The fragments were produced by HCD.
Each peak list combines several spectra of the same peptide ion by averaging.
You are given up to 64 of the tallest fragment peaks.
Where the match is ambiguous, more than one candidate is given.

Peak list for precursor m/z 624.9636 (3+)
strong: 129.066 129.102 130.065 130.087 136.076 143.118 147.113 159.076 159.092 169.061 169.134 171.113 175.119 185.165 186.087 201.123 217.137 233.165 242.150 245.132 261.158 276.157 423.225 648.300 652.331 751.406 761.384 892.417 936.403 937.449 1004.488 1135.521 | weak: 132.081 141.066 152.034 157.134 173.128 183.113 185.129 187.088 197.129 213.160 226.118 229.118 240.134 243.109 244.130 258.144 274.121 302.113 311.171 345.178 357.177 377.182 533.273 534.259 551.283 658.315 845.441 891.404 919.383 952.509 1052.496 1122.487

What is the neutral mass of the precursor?
1871.869 Da, from (m/z − 1.00728) × 3.

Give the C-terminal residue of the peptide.
The residue is lysine (K).

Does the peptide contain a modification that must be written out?
No, there is none to report.

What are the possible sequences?
GQTDKQYDWVTQFEK
Certainty: 99%

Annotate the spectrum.
* 147.113 = y1
* 276.157 = y2
* 423.225 = y3
* 551.283 = y4
* 652.331 = y5
* 751.406 = y6
* 1052.496 = y8
* 186.087 = b2
* 658.315 = b6
* 936.403 = b8
* 1122.487 = b9
* 129.102 = y1-H2O
* 130.087 = y1-NH3
* 258.144 = y2-H2O
* 533.273 = y4-H2O
* 534.259 = y4-NH3
* 169.061 = b2-NH3
* 919.383 = b8-NH3
* 173.128 = int VT-CO
* 183.113 = int VT-H2O
* 201.123 = int VT
* 244.130 = int DK
* 274.121 = int DW-CO
* 302.113 = int DW
* 345.178 = int TDK
* 377.182 = int TQF
* 136.076 = imm(Y)
* 159.092 = imm(W)
* 187.088 = b2 iso1

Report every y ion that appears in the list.
y1, y2, y3, y4, y5, y6 and y8.

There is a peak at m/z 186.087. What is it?
The peak at m/z 186.087 is b2: the first 2 residues (GQ), charge 1+.

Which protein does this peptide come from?
Bifunctional polyhydroxybutyrate synthase / ABC transporter periplasmic binding protein (ydcS, P76108), residues 48 to 62.

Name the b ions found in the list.
b2, b6, b8 and b9.